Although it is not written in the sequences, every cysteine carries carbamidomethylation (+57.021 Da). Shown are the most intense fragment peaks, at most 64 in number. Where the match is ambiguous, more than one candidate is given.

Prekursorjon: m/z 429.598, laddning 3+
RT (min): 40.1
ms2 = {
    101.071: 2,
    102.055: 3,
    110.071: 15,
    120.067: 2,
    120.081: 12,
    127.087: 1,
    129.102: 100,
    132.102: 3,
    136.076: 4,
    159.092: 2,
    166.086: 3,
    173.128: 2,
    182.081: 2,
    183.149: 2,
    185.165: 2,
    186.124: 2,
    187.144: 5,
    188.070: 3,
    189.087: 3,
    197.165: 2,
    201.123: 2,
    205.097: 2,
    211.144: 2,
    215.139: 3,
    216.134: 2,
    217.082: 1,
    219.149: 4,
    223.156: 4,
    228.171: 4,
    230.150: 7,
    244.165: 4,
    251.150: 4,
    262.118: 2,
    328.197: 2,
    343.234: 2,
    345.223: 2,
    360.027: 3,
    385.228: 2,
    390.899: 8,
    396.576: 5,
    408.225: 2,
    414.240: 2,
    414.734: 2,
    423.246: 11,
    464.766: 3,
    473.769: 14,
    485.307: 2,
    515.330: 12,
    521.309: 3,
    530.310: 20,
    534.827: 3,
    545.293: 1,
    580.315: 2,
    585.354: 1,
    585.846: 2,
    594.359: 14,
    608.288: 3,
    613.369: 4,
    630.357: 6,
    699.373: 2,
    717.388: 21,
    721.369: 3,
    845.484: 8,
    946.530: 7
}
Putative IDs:
* VKITKSDGIRGL | firm, 99%
Molecular formula: C56H103N17O17
Theoretical neutral mass: 1285.7718 Da
Intensity explained: 39%
Backbone bonds with an ion: 9 of 11
From protein: ADP/ATP translocase 3 (SLC25A6, P12236)
Fragment annotation: 717.388 y7 | 530.310 y10++ | 594.359 y11++ | 473.769 y9++ | 515.330 y5 | 423.246 y8++ | 845.484 y8 | 946.530 y9 | 630.357 y6 | 396.576 y11+++ | 228.171 b2 | 132.102 y1 | 464.766 y9-H2O++ | 521.309 y10-H2O++ | 343.234 internal KIT | 345.223 y3 | 585.846 y11-NH3++ | 699.373 y7-H2O | 211.144 b2-NH3 | 414.734 y8-NH3++ | 328.197 y3-NH3 | 414.240 y8-H2O++ | 585.354 y11-H2O++

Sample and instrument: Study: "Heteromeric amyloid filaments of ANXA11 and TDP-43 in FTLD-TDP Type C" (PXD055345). Organism: Homo sapiens. Experimental condition: material: prefrontal cortex, sarkosyl-insoluble filament extract; clinical group: FTLD-TDP type C; extract: sarkosyl-insoluble, chymotrypsin digest; fraction: 4. For digestion, chymotrypsin was used. Peptides were fragmented with HCD and the spectra were recorded on Q Exactive Plus.